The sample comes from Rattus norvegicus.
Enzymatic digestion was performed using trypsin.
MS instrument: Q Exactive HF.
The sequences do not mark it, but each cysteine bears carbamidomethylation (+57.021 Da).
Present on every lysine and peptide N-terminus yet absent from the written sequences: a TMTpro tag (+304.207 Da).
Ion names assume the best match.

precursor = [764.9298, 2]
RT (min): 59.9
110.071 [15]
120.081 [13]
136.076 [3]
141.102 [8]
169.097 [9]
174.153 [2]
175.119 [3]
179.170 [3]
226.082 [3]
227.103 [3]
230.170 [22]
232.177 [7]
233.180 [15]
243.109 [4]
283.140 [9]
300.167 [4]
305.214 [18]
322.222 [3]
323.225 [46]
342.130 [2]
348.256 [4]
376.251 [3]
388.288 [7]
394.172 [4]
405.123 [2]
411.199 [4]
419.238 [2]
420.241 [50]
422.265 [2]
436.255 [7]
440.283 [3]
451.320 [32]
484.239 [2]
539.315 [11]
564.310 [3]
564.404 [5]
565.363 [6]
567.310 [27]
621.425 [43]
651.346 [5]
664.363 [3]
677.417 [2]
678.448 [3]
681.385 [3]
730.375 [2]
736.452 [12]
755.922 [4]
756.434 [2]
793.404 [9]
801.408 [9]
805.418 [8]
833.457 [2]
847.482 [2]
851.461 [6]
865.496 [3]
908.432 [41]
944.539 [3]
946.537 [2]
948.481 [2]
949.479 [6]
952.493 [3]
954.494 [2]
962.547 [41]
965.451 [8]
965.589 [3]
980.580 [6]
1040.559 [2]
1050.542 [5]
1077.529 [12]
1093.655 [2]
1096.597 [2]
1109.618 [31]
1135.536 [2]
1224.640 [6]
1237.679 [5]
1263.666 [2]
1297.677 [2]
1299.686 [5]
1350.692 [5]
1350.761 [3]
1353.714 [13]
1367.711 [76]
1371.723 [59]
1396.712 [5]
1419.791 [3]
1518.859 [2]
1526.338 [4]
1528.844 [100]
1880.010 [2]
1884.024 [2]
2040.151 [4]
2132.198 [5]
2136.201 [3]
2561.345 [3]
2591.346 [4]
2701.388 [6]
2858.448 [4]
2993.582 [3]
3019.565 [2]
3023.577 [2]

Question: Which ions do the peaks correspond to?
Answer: immonium F at 120.081 | tag ion at 305.214 | int(PED) at 342.130 | b1 at 420.241 | y1 at 451.320 | a2 at 539.315 | y2 at 564.404 | b2 at 567.310 | y3 at 621.425 | b3 at 664.363 | y4 at 736.452 | precursor-H2O^2 at 755.922 | b4 at 793.404 | y5-H2O at 847.482 | y5 at 865.496 | b5 at 908.432 | y6-H2O at 944.539 | y6 at 962.547 | b6 at 965.451 | y7 at 1109.618 | precursor at 1528.844

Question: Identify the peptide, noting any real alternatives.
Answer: DFPEDGLK
Conf.: high

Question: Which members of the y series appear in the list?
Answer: y1, y2, y3, y4, y5, y6 and y7.

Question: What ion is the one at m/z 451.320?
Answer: m/z 451.320 is y1: the last residue (K), charge 1+.

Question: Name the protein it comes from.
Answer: VPS39 subunit of HOPS complex (Vps39, A0A0G2KA50), residues 562 to 569.

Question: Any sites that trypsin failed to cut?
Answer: No site was missed.